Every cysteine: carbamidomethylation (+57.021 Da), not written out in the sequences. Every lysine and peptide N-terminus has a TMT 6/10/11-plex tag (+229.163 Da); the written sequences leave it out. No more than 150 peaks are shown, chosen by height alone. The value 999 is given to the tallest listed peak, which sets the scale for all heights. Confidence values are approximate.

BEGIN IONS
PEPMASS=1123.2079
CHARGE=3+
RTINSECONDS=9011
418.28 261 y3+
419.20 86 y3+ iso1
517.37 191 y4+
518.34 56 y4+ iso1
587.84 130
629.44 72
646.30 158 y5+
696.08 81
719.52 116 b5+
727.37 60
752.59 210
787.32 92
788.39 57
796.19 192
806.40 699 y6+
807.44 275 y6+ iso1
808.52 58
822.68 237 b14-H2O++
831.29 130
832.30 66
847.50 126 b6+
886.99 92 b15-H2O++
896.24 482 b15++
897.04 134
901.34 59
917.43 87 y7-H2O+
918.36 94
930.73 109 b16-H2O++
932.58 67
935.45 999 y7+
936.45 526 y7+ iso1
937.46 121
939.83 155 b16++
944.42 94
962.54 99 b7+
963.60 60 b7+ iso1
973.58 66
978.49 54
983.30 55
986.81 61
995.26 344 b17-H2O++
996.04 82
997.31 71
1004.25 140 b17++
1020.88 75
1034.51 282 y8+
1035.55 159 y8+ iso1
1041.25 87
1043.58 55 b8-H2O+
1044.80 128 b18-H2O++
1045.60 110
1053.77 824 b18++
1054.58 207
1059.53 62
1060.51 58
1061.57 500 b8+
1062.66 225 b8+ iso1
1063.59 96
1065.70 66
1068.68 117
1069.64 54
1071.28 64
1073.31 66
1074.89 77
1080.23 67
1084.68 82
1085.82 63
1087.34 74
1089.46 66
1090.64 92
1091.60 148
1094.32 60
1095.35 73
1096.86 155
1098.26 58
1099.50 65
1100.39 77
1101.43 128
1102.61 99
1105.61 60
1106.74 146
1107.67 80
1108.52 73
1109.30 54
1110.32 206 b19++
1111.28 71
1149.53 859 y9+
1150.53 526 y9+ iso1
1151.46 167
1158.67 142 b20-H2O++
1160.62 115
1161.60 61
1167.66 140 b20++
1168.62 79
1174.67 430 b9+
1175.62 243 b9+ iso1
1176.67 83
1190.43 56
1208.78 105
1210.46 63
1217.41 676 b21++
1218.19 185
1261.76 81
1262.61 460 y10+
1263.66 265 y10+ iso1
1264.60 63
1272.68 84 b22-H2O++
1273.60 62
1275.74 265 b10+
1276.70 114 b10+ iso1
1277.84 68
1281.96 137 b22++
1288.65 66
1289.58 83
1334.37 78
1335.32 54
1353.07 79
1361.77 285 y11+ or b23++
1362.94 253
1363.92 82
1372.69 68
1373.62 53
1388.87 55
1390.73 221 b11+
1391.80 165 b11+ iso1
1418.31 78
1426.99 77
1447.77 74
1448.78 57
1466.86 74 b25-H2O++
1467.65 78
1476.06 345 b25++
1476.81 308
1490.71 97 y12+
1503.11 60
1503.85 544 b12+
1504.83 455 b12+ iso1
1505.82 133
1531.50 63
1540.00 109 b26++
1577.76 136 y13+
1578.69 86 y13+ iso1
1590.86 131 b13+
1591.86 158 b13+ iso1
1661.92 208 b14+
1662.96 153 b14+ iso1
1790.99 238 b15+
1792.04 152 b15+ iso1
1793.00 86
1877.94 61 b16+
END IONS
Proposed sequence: GTMSLQDVLTDLSAESEVLDVECEVQDR
Confidence: almost certain
Chemical formula: C136[13C]4H232N35[15N]O55S2 | Mass error: +0.3 ppm | Explained intensity: 66% | Bonds covered: 22 of 27 | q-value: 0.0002 | Species: Homo sapiens | Stretches of unproven order: G1-L5, D27-R28

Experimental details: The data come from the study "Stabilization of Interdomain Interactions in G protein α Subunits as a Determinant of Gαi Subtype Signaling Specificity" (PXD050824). Organism: Homo sapiens. Digestion: trypsin. Instrument: Orbitrap Fusion (fragmentation by CID). The fragment scans are low resolution (about ±0.5 m/z).